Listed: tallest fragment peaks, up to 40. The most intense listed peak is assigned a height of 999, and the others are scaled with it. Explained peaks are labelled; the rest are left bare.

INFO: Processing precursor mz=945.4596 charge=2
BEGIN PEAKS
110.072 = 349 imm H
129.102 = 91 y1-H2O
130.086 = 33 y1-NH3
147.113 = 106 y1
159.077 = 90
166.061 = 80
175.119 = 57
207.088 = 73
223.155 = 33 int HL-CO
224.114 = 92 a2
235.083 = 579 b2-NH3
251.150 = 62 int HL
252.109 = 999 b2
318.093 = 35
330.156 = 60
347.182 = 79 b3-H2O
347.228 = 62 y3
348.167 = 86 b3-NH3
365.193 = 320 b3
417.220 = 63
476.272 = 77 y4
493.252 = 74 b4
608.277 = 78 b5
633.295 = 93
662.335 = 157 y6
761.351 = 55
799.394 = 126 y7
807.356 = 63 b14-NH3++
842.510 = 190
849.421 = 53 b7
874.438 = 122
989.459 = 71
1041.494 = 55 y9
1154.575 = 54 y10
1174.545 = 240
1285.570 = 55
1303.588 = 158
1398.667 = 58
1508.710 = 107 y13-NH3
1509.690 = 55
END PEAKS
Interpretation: NHLQDQLNQHGEESIK, 99%
Modifications: none | Formula: C78H124N26O29 | Share of listed intensity explained: 71% | From protein: Lipoprotein(a) like 2, pseudogene (Lpal2, D3ZVB6) | Position in protein: 59-74 | Organism: Rattus norvegicus

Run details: Organism(s): Rattus norvegicus. Sample details: method: nanoLC-MS/MS, data-dependent acquisition, label-free. The protease used was trypsin.